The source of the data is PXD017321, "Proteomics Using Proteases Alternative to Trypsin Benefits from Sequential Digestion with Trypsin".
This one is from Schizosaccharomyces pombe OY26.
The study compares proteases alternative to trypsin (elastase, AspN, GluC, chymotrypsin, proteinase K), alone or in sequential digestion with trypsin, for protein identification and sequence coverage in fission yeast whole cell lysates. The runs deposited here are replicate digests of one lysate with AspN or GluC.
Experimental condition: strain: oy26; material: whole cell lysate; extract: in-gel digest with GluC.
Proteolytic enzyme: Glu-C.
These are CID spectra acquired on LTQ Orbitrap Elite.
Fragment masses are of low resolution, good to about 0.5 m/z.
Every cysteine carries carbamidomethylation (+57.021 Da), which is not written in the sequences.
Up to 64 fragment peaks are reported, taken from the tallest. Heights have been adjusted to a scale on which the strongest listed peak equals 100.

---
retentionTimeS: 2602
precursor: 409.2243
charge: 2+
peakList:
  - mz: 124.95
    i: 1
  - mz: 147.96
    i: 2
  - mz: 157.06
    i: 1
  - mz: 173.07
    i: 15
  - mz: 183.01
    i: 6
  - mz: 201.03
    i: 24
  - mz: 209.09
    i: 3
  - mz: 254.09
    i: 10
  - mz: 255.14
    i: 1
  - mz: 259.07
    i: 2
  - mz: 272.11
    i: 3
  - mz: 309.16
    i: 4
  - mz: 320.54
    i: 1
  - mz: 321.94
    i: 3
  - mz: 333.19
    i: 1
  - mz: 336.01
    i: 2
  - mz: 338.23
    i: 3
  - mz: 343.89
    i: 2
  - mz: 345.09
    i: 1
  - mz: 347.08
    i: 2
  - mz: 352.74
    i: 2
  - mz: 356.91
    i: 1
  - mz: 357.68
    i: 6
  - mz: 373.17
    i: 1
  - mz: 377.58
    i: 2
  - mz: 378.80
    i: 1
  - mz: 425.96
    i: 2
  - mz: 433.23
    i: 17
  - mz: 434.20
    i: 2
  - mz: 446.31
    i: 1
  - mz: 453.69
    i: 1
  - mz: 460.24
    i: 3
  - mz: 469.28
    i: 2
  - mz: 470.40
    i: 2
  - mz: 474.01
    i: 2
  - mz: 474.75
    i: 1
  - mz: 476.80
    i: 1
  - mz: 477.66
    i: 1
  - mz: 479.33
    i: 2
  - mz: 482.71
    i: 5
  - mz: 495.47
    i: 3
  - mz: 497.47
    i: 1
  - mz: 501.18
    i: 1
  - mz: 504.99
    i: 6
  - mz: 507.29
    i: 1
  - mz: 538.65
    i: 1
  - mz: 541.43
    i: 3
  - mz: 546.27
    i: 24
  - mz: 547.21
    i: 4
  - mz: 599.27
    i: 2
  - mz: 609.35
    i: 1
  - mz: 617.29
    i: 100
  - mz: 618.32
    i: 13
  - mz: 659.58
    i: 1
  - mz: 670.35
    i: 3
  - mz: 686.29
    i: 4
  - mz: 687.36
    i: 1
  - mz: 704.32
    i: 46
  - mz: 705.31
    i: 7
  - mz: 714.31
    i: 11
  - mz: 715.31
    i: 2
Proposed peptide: ISAIREE [secure]
Molecular formula: C34H60N10O13 | Bonds covered: 6 of 6 | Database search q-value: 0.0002 | Protein match: C-1-tetrahydrofolate synthase, cytoplasmic (SPBC839.16, Q8WZJ7) | Residues: 769-775 | Organism: Schizosaccharomyces pombe
What each peak is:
- 147.96: y1+
- 433.23: y3+
- 546.27: y4+
- 617.29: y5+
- 309.16: y5++
- 704.32: y6+
- 352.74: y6++
- 201.03: b2+
- 272.11: b3+
- 541.43: b5+
- 670.35: b6+
- 686.29: y6-H2O+
- 183.01: b2-H2O+
- 254.09: b3-H2O+
- 173.07: a2+
- 434.20: y3+ isotope
- 547.21: y4+ isotope
- 618.32: y5+ isotope
- 687.36: y6-H2O+ isotope
- 705.31: y6+ isotope